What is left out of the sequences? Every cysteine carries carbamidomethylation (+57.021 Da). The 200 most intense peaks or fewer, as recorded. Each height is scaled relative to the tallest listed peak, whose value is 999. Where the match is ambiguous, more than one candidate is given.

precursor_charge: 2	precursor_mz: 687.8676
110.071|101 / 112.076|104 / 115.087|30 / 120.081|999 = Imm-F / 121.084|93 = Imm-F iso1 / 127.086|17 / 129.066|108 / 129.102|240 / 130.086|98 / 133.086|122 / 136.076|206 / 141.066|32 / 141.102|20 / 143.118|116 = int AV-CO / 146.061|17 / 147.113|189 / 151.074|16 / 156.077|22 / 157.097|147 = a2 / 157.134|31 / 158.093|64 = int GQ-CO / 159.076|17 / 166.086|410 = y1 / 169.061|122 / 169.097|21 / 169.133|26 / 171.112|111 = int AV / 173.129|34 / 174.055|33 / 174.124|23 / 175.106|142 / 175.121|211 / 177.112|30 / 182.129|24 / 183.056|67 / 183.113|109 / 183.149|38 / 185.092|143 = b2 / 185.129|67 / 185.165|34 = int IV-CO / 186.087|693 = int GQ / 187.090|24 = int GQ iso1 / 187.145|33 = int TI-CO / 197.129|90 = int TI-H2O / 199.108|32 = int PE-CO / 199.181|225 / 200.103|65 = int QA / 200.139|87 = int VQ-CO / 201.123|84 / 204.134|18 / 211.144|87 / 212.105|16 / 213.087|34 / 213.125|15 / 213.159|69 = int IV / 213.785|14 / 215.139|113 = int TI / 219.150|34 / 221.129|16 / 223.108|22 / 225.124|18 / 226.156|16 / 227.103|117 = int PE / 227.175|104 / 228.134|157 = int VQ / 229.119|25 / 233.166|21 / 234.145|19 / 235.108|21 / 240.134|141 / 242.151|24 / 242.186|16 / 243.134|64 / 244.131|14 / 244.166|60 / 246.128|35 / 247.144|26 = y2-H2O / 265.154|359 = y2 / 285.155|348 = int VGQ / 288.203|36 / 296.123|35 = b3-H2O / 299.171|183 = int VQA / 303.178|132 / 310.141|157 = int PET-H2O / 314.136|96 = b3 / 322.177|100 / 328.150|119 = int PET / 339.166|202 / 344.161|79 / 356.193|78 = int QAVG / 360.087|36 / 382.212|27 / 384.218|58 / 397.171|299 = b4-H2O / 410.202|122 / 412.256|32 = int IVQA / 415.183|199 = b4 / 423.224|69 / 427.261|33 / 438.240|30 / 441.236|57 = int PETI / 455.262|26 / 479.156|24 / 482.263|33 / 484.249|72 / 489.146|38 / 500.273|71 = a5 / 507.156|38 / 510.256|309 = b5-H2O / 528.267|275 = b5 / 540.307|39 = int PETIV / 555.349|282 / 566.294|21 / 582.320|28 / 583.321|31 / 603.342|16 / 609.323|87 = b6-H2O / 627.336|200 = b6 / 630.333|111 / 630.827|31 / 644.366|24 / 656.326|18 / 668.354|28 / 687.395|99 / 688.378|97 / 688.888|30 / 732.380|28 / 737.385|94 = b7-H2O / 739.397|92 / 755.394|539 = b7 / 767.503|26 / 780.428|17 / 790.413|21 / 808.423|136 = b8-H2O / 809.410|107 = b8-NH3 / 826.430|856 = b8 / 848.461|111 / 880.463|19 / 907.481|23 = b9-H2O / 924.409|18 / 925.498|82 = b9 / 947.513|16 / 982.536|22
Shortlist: {"SPETIVQAVGQVF": "high, 99%"}
Mods: none
Calculated monoisotopic mass: 1373.7191 Da
Error: +1.1 ppm
Bond coverage: 10 of 12
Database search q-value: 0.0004
Measured neutral mass: 1373.721 Da
Termini: one end was not made by the enzyme
Residues the ladder does not order: S1-P2, G10-Q11

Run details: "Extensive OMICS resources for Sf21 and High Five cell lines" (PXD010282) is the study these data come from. Species in the dataset: Spodoptera frugiperda and Trichoplusia ni. The sample: strain: Sf21; material: cells; extract: tryptic peptides, high pH reversed-phase prefractionated; method: MaxQuant Andromeda peak list, HCD FTMS. Protein digestion was performed with trypsin. Multiply charged fragments may be listed at their singly charged m/z, since the data were charge-deconvoluted.